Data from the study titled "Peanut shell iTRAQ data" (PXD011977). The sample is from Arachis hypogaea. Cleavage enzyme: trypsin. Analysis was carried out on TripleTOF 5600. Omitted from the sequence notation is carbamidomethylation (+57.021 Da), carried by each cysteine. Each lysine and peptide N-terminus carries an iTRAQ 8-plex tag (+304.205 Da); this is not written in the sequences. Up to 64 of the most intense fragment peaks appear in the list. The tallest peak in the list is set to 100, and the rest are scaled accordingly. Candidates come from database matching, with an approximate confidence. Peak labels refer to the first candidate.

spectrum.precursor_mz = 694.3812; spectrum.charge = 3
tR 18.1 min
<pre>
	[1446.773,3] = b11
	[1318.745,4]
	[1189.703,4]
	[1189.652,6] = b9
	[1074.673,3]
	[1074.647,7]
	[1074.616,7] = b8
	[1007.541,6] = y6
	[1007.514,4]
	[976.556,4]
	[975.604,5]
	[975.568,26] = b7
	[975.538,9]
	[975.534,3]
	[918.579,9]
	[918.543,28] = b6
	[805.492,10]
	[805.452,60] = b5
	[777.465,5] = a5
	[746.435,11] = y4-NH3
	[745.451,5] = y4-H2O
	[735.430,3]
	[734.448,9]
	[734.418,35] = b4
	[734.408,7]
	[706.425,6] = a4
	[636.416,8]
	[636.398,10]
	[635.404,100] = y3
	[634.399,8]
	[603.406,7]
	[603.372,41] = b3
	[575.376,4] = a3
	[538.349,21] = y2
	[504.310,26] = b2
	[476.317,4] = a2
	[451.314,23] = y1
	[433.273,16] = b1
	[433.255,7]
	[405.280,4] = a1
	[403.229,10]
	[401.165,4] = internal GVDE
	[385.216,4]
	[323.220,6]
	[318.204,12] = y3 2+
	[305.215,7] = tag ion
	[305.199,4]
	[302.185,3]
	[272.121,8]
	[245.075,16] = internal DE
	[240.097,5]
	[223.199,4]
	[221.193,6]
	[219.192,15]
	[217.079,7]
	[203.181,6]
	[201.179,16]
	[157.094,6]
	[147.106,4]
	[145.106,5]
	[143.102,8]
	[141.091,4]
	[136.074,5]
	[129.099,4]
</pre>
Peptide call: QAVMAIGVDEQPSK (secure)
Precursor error: -11.1 ppm
Share of listed intensity explained: 66%
Backbone bonds with an ion: 12 of 13
Precursor neutral mass: 2080.122 Da